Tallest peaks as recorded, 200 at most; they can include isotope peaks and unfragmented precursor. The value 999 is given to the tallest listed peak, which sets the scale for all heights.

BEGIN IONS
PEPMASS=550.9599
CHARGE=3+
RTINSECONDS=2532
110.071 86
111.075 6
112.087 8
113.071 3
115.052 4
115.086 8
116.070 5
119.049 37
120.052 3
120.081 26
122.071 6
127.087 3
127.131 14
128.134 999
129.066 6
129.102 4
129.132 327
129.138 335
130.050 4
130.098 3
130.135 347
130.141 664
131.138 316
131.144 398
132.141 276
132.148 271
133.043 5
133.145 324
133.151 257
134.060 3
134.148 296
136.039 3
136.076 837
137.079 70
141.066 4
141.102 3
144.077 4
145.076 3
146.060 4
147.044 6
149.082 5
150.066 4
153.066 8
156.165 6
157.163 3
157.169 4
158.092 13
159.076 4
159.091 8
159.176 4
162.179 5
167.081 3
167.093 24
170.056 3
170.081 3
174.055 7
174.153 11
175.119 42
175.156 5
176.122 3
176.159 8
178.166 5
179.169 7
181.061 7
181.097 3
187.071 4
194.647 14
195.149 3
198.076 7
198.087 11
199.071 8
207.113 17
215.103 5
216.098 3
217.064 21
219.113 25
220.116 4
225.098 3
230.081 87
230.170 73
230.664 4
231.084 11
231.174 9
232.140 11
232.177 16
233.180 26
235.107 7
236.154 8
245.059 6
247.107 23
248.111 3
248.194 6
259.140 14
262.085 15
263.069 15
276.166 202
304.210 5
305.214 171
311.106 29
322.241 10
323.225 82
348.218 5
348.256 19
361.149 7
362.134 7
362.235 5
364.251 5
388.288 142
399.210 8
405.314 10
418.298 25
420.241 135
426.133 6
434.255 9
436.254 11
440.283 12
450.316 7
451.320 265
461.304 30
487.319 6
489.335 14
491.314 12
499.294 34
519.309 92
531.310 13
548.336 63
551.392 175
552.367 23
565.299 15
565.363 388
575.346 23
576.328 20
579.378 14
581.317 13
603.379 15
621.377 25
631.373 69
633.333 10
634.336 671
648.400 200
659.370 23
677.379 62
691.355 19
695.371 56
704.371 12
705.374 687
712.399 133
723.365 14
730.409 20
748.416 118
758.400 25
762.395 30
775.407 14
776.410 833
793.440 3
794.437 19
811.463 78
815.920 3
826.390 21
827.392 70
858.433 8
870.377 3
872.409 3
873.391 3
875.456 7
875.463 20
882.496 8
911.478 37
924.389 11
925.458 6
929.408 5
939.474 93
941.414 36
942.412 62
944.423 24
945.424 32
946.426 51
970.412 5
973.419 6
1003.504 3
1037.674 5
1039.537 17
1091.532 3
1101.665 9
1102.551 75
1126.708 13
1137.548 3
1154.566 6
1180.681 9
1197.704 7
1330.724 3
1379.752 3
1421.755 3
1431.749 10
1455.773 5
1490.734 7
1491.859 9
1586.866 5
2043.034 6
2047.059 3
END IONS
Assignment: [+304.2071]-DVDAAYM[+15.9949]NK[+304.2071] 99%
Formula: C59[13C]14H117N13[15N]4O23S
Matched intensity: 79%
Cleavages seen: 8 of 8
Neutral mass: 1649.858 Da
Order not shown by the fragments: none
Ions assigned:
127.131	reporter ion
128.134	reporter ion
129.132	reporter ion
129.138	reporter ion
130.135	reporter ion
130.141	reporter ion
131.138	reporter ion
131.144	reporter ion
132.141	reporter ion
132.148	reporter ion
133.145	reporter ion
133.151	reporter ion
134.148	reporter ion
136.076	immonium Y
137.079	immonium Y 13C
159.076	internal DA-CO
187.071	internal DA
207.113	internal AY-CO
215.103	internal VD
235.107	internal AY
262.085	internal M[+15.9949]N
305.214	cleaved tag
311.106	internal YM[+15.9949]
420.241	b1+
451.320	y1+
491.314	a2+
519.309	b2+
548.336	y2-NH3+
565.363	y2+
634.336	b3+
648.400	y3-CH4SO+
677.379	a4+
695.371	y3-NH3+
705.374	b4+
712.399	y3+
748.416	a5+
758.400	b5-H2O+
776.410	b5+
811.463	y4-CH4SO+
858.433	y4-NH3+
875.463	y4+
882.496	y5-CH4SO+
911.478	a6+
939.474	b6+

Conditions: Organism of origin: Rattus norvegicus. Experimental condition: material: hippocampus; time: aged (70 weeks old at start); tmt mix: ethanol gavage and water gavage rats; fraction: 19. The enzyme used for digestion was trypsin. The mass spectrometer was Q Exactive HF.